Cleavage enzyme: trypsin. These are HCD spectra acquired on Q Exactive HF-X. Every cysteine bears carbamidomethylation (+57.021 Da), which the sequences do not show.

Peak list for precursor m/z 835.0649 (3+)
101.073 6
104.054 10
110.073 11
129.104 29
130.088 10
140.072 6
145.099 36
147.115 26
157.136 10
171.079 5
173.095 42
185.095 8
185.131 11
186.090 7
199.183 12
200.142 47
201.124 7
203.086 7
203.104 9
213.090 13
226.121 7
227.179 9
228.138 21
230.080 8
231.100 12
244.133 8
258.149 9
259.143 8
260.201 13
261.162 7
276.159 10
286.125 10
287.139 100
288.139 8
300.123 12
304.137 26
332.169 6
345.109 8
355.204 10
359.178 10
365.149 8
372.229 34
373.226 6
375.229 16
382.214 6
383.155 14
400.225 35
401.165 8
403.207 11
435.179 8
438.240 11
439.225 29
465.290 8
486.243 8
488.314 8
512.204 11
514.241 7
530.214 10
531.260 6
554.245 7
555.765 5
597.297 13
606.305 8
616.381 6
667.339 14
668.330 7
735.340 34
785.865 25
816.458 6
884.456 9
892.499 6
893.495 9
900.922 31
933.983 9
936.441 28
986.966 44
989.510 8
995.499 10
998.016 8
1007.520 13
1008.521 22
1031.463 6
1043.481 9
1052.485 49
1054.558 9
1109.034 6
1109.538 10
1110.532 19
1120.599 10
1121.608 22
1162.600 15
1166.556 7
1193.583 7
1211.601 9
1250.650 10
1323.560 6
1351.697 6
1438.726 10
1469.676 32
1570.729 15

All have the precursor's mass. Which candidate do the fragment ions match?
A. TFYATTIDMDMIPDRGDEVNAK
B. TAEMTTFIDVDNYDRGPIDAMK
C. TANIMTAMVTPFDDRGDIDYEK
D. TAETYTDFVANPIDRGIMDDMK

Answer: C, TANIMTAMVTPFDDRGDIDYEK. b and y ions matched to peaks: 1 for A, 3 for B, 17 for C and 4 for D.

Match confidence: 0.99
Marked peaks:
287.139 b3
1052.485 y18(2+)
200.142 internal NI-CO
986.966 y17(2+)
173.095 b2
145.099 a2
400.225 b4
372.229 a4
735.340 y12(2+)
1469.676 y12
900.922 y15(2+)
439.225 y3
129.104 y1-H2O
936.441 y16(2+)
304.137 internal MTA
147.115 y1
785.865 y13(2+)
228.138 internal NI
1110.532 y9
1570.729 y13
667.339 y5
403.207 internal TAMV
359.178 internal NIM
995.499 y8
276.159 y2
1109.538 y19(2+) isotope
286.125 internal MTA-H2O
130.088 y1-NH3
104.054 immonium M
1043.481 y18-H2O(2+)
258.149 y2-H2O
435.179 internal MTAM
259.143 a3
186.090 internal AN
201.124 internal VT
514.241 b5-NH3
203.086 internal AM
1109.034 y19(2+)
332.169 internal MVT
382.214 b4-H2O
555.765 y9(2+)
Looks chimeric with: ETSTELDFEQIDKL (2+, m/z 834.42): b2 231.100, y2 260.201, y3 375.229, y4 488.314, y8 1007.520, y9 1120.599